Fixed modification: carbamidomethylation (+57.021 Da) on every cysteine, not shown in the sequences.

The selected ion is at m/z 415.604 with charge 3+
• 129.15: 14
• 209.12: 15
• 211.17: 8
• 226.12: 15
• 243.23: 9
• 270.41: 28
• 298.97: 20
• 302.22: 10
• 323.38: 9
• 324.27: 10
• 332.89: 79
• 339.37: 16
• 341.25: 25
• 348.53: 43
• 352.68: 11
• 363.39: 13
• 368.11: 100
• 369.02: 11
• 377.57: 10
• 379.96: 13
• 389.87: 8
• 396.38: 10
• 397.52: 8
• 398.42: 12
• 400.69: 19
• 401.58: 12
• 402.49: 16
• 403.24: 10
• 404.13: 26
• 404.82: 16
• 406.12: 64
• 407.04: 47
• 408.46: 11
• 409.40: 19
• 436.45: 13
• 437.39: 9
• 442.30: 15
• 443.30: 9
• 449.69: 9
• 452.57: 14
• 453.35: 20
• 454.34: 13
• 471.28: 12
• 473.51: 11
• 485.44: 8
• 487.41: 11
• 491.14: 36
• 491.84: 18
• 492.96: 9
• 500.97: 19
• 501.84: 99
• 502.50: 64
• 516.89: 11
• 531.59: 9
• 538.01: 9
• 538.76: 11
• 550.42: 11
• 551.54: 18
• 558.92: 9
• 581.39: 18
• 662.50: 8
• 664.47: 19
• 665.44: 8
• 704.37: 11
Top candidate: NKPIKPLIPPK [0.99]
PTMs: none | Formula: C60H105N15O13 | Matched intensity: 16% | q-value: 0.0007 | Source protein: Small ribosomal subunit protein bS18c (rps18, O20032) | Species: Chlamydomonas reinhardtii | Neutral mass: 1243.790 Da | Stretches of unproven order: N1-K2, P3-K5, P6-L7, P9-K11
What each peak is:
• 129.15: 14 (unassigned)
• 209.12: 15 (unassigned)
• 211.17: 8 (unassigned)
• 226.12: 15 (b2-NH3 or y2-H2O)
• 243.23: 9 (b2)
• 270.41: 28 (unassigned)
• 298.97: 20 (unassigned)
• 302.22: 10 (unassigned)
• 323.38: 9 (unassigned)
• 324.27: 10 (unassigned)
• 332.89: 79 (y6++)
• 339.37: 16 (unassigned)
• 341.25: 25 (y3)
• 348.53: 43 (unassigned)
• 352.68: 11 (unassigned)
• 363.39: 13 (unassigned)
• 368.11: 100 (unassigned)
• 369.02: 11 (unassigned)
• 377.57: 10 (unassigned)
• 379.96: 13 (unassigned)
• 389.87: 8 (unassigned)
• 396.38: 10 (b7++)
• 397.52: 8 (unassigned)
• 398.42: 12 (unassigned)
• 400.69: 19 (unassigned)
• 401.58: 12 (unassigned)
• 402.49: 16 (unassigned)
• 403.24: 10 (unassigned)
• 404.13: 26 (unassigned)
• 404.82: 16 (unassigned)
• 406.12: 64 (unassigned)
• 407.04: 47 (unassigned)
• 408.46: 11 (unassigned)
• 409.40: 19 (unassigned)
• 436.45: 13 (unassigned)
• 437.39: 9 (unassigned)
• 442.30: 15 (unassigned)
• 443.30: 9 (unassigned)
• 449.69: 9 (unassigned)
• 452.57: 14 (unassigned)
• 453.35: 20 (b4 or y8++)
• 454.34: 13 (unassigned)
• 471.28: 12 (unassigned)
• 473.51: 11 (unassigned)
• 485.44: 8 (unassigned)
• 487.41: 11 (unassigned)
• 491.14: 36 (unassigned)
• 491.84: 18 (unassigned)
• 492.96: 9 (unassigned)
• 500.97: 19 (unassigned)
• 501.84: 99 (unassigned)
• 502.50: 64 (unassigned)
• 516.89: 11 (unassigned)
• 531.59: 9 (unassigned)
• 538.01: 9 (unassigned)
• 538.76: 11 (unassigned)
• 550.42: 11 (unassigned)
• 551.54: 18 (unassigned)
• 558.92: 9 (unassigned)
• 581.39: 18 (b5)
• 662.50: 8 (unassigned)
• 664.47: 19 (y6)
• 665.44: 8 (y6 13C)
• 704.37: 11 (unassigned)

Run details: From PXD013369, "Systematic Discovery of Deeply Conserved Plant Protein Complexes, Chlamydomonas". This one is from Chlamydomonas reinhardtii. Co-fractionation mass spectrometry (CF-MS) of Chlamydomonas reinhardtii native protein extracts, used to find conserved plant protein complexes. Whole-organism extract of strain UTEX 90 was separated by size exclusion and by ion exchange chromatography. An attempted nuclear extract of the cell-wall-less strain UTEX 2337 was separated by size exclusion. Each fraction was analysed by LC-MS/MS. Sample details: run type: fraction series; strain: UTEX 2337 (cell wall-less); material: whole cells; extract: nuclear extract (CelLytic PN kit); method: size exclusion fractionation (BioSep-SEC-s4000), Orbitrap Fusion; fraction: 34. Peptides were generated by digestion with trypsin. Low-resolution MS/MS; allow 0.5 m/z on fragment masses.